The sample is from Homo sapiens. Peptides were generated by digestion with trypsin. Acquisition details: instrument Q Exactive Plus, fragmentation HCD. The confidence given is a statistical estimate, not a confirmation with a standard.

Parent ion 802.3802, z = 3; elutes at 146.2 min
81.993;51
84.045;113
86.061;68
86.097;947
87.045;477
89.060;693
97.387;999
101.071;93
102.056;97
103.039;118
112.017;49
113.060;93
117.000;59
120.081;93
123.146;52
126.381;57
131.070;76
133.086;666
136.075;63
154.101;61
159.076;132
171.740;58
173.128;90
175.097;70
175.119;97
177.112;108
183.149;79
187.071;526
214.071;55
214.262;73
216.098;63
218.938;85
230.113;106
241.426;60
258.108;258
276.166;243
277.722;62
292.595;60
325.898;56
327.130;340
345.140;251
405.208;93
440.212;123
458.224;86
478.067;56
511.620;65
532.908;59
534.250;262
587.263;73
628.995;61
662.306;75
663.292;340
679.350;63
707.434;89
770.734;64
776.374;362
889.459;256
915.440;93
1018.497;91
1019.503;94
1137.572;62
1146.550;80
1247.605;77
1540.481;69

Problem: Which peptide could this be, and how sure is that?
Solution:
- DAASLESQLQDTQELLQ(+0.98)EETR | very high

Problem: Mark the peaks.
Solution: 175.119: y1, 276.166: y2, 405.208: y3, 534.250: y4, 663.292: y5, 776.374: y6, 889.459: y7, 1018.497: y8, 1146.550: y9, 1247.605: y10, 187.071: b2, 258.108: b3, 345.140: b4, 458.224: b5, 587.263: b6, 915.440: b9, 327.130: b4-H2O, 440.212: b5-H2O, 159.076: a2, 230.113: a3, 216.098: SQ internal, 84.045: imm E-H2O, 86.097: imm L/I, 101.071: imm Q, 102.056: imm E, 1019.503: y8 isotope

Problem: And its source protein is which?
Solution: Myosin-10 (MYH10, P35580), residues 1309 to 1329.